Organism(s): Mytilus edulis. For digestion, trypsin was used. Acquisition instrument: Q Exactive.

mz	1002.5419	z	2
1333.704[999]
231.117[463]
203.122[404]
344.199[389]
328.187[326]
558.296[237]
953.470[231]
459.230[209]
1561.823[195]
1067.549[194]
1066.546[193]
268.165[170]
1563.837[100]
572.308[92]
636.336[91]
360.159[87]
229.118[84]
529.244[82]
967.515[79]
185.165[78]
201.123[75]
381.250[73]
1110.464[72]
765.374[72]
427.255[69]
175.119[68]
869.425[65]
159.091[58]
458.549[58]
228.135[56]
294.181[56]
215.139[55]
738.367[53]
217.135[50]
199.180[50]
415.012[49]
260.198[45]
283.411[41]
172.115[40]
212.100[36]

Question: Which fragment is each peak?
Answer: 636.34 = y6+ | 765.37 = y7+ +E | 953.47 = y9+ +ST | 1066.55 = y10+ +I | 1333.70 = y13+ +PGI | 1561.82 = y15+ +DL | 231.12 = b2+ +MV | 344.20 = b3+ +L | 558.30 = b5+ +VD | 201.12 = y2-NH3+ | 203.12 = a2+ | 229.12 = internal DL | 268.17 = internal LPG | 328.19 = internal LVD | 381.25 = internal LPGI | 427.26 = internal VLVD | 1067.55 = y10+ M+1

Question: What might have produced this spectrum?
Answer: MVLVDLPGIISTETSVMAK
Posterior probability: 0.99

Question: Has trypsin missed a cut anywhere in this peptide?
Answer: No, none.

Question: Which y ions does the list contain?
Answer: y6, y7, y9, y10, y13 and y15.